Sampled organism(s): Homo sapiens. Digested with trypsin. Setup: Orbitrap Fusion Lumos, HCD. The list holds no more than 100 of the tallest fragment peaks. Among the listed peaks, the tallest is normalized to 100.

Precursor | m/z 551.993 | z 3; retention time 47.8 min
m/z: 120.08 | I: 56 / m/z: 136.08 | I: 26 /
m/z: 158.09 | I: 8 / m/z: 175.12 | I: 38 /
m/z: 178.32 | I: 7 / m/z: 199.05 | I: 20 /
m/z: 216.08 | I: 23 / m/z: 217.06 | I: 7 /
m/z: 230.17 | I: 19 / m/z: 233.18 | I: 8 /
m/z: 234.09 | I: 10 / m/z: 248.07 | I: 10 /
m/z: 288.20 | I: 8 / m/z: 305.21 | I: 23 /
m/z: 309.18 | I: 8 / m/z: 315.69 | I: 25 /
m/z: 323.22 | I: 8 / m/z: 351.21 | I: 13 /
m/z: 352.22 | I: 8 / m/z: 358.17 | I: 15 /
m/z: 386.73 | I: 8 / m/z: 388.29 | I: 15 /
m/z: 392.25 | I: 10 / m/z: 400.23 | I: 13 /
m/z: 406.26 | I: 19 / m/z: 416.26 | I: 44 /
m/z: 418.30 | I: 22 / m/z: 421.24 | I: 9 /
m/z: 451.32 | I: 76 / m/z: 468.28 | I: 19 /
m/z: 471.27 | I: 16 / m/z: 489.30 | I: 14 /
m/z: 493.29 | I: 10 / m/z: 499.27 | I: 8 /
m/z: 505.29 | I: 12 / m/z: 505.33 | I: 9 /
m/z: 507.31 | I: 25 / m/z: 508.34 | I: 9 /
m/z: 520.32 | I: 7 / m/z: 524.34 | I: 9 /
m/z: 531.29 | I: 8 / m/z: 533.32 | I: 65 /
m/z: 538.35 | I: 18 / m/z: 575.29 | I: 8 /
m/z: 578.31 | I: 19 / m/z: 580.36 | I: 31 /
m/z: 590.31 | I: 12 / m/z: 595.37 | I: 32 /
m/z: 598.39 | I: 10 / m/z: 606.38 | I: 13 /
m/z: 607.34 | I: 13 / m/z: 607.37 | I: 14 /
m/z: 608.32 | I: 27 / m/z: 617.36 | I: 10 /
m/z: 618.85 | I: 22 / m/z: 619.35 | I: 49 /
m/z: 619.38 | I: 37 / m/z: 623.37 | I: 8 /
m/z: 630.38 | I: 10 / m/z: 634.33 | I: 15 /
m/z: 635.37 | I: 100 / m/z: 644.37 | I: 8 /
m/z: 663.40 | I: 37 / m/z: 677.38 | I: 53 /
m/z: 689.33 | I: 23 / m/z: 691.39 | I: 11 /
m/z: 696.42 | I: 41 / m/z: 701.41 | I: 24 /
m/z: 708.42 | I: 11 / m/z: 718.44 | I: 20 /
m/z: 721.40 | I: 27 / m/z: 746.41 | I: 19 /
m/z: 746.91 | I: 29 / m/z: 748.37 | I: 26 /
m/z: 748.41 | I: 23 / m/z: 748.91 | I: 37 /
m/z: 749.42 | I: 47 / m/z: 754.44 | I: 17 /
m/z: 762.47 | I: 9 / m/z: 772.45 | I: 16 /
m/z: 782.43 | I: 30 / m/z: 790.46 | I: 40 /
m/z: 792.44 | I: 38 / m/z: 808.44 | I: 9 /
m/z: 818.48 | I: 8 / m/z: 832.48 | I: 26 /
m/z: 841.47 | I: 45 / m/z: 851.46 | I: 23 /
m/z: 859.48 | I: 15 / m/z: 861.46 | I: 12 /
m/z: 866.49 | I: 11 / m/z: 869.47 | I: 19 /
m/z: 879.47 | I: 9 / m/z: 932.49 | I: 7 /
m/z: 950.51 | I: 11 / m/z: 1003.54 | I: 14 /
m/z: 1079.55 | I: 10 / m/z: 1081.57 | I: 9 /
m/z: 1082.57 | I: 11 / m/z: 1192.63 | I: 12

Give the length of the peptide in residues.
Its length is 11 residues.

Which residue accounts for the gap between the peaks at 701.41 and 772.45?
The observed gap, 71.04, agrees with the residue mass of alanine (A), 71.04.

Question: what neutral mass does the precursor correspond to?
Taking the proton mass 1.00728 off the m/z and then multiplying by 3 gives 1652.957 Da.

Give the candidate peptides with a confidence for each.
  (tmtpro)-LDPAASVTGSK(tmtpro) (prob. 99%)

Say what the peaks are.
305.21 (whole tag); 418.30 (b1); 451.32 (y1); 468.28 (y7-H2O++); 505.33 (a2); 533.32 (b2); 538.35 (y2); 595.37 (y3); 630.38 (b3); 696.42 (y4); 701.41 (b4); 754.44 (b5-H2O); 772.45 (b5); 841.47 (b6-H2O); 859.48 (b6)

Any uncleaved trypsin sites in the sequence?
None were missed.

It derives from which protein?
Proliferation marker protein Ki-67 (MKI67, P46013), residues 1442 to 1452.